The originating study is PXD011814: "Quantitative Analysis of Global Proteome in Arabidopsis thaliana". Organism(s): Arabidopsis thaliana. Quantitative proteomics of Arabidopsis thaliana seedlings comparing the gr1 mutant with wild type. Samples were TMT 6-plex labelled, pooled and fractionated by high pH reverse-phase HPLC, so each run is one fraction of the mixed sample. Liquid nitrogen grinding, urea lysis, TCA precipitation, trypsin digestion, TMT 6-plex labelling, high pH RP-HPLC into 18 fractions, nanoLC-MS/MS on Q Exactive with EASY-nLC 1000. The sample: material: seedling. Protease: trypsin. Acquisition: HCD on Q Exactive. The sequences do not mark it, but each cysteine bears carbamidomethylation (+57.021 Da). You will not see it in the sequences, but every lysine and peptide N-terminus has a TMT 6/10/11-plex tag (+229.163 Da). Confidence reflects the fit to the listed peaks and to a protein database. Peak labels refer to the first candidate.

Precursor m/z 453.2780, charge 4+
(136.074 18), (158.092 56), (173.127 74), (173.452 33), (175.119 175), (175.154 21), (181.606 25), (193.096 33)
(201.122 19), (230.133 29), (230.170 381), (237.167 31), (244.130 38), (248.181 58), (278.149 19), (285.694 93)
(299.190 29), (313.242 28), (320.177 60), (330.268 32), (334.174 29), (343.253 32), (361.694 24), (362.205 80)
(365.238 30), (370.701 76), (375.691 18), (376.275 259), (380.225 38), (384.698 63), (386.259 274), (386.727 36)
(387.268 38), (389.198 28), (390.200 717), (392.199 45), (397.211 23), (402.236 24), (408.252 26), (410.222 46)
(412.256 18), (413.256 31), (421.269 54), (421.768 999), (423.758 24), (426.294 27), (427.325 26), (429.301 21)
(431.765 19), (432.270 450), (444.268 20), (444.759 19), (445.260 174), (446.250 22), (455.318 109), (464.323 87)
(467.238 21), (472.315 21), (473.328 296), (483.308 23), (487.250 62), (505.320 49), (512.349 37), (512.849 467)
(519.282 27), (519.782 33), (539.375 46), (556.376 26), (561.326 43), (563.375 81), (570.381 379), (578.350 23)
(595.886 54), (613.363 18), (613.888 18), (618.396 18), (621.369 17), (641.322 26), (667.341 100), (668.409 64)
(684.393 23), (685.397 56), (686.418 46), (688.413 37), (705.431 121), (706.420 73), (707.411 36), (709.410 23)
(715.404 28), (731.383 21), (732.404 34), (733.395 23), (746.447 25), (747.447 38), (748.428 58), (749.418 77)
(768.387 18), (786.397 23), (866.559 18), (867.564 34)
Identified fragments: {"376.28": "y1+", "473.33": "y2+", "237.17": "y2++", "570.38": "y3+", "285.69": "y3++", "464.32": "y4++", "512.85": "y5++", "563.38": "y6++", "390.20": "b1+", "487.25": "b2+", "786.40": "b5+", "455.32": "y2-H2O+", "667.34": "b4-H2O+", "768.39": "b5-H2O+", "362.21": "a1+", "230.17": "cleaved tag"}
Sequences that fit:
1. CPPTTPKPPK, probability 99%
Precursor mass error: +2.1 ppm | Explained intensity: 40% | Cleavages seen: 8 of 9 | Protein match: At2g45180 (At2g45180, Q42044)